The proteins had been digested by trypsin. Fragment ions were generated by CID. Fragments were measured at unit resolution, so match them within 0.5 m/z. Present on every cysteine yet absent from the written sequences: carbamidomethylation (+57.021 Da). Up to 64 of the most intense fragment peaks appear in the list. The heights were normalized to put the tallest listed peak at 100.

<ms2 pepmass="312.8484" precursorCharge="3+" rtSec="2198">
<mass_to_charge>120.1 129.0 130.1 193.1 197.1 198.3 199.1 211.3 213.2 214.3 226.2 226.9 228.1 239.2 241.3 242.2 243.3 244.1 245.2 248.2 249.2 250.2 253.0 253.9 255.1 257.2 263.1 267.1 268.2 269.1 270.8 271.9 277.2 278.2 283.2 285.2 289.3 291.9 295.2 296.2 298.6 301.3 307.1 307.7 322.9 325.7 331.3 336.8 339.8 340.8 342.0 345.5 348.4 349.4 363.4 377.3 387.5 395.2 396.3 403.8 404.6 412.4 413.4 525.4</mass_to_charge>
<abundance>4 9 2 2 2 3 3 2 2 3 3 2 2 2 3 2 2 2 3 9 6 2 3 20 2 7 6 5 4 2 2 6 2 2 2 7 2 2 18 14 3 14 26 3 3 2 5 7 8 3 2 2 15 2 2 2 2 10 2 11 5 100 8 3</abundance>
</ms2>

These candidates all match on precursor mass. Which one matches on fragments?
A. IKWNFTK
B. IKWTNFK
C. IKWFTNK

A fits best.

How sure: secure
Fragment matches: 120.1 -> F immonium, 129.0 -> y1-H2O, 248.2 -> y2, 307.1 -> precursor-H2O^3, 348.4 -> y5^2, 395.2 -> y3, 396.3 -> y3 isotope, 412.4 -> y6^2